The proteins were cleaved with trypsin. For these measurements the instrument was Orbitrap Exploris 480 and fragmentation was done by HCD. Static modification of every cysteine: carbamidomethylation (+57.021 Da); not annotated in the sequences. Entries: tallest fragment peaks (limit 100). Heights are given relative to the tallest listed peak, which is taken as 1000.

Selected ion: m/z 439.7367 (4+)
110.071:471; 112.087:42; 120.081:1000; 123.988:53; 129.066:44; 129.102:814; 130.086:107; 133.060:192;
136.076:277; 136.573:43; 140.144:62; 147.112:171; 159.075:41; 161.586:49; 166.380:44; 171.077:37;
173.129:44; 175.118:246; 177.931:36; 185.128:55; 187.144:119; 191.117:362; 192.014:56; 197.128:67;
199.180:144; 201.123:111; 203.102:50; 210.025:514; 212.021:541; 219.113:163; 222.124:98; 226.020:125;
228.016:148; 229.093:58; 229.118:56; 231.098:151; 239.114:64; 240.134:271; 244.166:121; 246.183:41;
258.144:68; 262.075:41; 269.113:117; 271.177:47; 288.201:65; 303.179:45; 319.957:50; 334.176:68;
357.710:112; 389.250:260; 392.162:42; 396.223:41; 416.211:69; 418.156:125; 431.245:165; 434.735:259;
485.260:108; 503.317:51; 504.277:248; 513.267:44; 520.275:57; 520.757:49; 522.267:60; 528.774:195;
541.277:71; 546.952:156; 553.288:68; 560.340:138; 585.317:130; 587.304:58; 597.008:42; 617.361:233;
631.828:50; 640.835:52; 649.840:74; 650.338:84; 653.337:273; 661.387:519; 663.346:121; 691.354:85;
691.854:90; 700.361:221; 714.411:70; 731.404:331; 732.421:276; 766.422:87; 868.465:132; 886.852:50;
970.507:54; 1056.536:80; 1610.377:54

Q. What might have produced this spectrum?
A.
- VEKTELSTHNIDTIR, 99%

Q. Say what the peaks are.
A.
110.071,imm(H)
112.087,imm(R-NH3)
175.118,y1
201.123,a2
229.118,b2
271.177,y2-NH3
288.201,y2
389.250,y3
434.735,y7^2
485.260,y8^2
504.277,y4
513.267,b9^2
528.774,y9^2
585.317,y10^2
587.304,b5
617.361,y5
640.835,y11-H2O^2
649.840,y11^2
650.338,y11^2+i
691.354,y12-H2O^2
691.854,y12-NH3^2
700.361,y12^2
731.404,y6
868.465,y7
1056.536,y9